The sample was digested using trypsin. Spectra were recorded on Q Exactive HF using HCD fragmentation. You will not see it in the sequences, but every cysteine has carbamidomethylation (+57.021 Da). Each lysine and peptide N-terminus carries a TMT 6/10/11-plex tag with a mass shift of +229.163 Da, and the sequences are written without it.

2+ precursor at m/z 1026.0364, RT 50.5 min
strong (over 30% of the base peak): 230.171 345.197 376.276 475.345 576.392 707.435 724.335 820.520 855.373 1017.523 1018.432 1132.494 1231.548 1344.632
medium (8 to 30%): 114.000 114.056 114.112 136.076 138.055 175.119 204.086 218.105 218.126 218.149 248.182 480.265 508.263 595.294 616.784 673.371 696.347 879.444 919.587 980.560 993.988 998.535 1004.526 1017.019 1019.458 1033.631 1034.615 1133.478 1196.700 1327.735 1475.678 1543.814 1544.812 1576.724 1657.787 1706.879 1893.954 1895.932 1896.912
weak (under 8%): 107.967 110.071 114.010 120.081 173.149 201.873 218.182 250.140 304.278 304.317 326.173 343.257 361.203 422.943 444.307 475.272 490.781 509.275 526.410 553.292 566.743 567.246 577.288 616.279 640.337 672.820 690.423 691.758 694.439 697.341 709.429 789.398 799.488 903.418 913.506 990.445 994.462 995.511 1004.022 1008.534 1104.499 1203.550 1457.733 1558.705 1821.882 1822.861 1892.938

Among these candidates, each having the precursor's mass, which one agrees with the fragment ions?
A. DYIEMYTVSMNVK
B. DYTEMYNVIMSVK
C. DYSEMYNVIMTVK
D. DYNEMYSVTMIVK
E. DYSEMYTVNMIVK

C. The number of matched b and y ions is 7 for A, 7 for B, 22 for C, 11 for D and 14 for E.

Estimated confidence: near certain
Labelled peaks:
376.276: y1
475.345: y2
576.392: y3
707.435: y4
820.520: y5
919.587: y6
1033.631: y7
1196.700: y8
1327.735: y9
1543.814: y11
1706.879: y12
345.197: b1
508.263: b2
595.294: b3
724.335: b4
855.373: b5
1018.432: b6
1132.494: b7
1231.548: b8
1344.632: b9
1475.678: b10
1576.724: b11
577.288: b3-H2O
1558.705: b11-H2O
1657.787: b12-H2O
480.265: a2
990.445: a6
1203.550: a8
1017.019: precursor-H2O²⁺
1017.523: precursor-NH3²⁺
136.076: Imm-Y
230.171: cleaved tag
1544.812: y11 isotope